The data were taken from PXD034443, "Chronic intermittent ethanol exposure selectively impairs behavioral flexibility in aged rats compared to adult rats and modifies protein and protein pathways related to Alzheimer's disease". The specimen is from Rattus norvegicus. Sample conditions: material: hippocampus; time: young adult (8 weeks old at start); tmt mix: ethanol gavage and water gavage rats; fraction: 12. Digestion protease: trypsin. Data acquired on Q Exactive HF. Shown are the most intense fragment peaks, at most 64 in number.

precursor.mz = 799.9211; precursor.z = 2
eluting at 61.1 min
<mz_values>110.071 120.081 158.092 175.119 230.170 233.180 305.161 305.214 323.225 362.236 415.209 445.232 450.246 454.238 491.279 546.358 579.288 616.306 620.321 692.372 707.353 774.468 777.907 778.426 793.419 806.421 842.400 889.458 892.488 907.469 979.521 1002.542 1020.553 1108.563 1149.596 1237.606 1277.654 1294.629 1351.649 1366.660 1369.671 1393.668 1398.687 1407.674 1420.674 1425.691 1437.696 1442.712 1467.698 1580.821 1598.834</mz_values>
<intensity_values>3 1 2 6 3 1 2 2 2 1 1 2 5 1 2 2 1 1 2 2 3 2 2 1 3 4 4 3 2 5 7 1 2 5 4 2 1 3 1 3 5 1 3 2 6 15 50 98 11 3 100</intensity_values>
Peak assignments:
120.081: Imm-F
158.092: y1-NH3
175.119: y1
305.161: y2-NH3
305.214: cleaved tag
362.236: b1
450.246: y3
491.279: b2
579.288: y4
620.321: b3
692.372: y5
707.353: b4
778.426: a5
793.419: y6
806.421: b5
889.458: b6-H2O
892.488: y7
907.469: b6
979.521: y8
1002.542: b7-H2O
1020.553: b7
1108.563: y9
1149.596: b8
1237.606: y10
1277.654: b9
1598.834: parent
Peptide candidates:
* (tmtpro)-GEESVTLEQFR - 0.99
Mods: a TMTpro tag on the N-terminus | Matched intensity: 43% | Backbone bonds with an ion: 10 of 10 | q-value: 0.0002 | Species: Rattus norvegicus